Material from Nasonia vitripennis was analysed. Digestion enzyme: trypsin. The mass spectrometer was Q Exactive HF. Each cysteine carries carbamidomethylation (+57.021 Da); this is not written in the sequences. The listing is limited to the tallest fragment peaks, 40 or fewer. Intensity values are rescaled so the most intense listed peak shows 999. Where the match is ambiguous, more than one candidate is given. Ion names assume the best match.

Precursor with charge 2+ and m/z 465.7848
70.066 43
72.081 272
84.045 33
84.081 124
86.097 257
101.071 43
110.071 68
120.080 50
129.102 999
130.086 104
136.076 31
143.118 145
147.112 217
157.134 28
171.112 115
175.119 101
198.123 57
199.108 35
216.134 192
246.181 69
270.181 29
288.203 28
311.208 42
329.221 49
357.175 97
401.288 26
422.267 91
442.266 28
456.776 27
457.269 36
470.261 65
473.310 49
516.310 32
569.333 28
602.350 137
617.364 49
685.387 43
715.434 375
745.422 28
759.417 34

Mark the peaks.
147.112 y1 | 246.181 y2 | 473.310 y4 | 602.350 y5 | 715.434 y6 | 422.267 y7++ | 216.134 b2 | 329.221 b3 | 685.387 b6 | 129.102 y1-H2O | 130.086 y1-NH3 | 198.123 b2-H2O | 199.108 b2-NH3 | 311.208 b3-H2O | 456.776 precursor-H2O++ | 457.269 precursor-NH3++ | 357.175 int LEN | 470.261 int LENL | 72.081 imm. V | 84.045 imm. E-H2O | 84.081 imm. K-NH3 | 86.097 imm. L/I

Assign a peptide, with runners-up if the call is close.
SKLENLVK (firm)

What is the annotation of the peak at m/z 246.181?
The signal at m/z 246.181 is annotated y2: the last 2 residues (VK), charge 1+.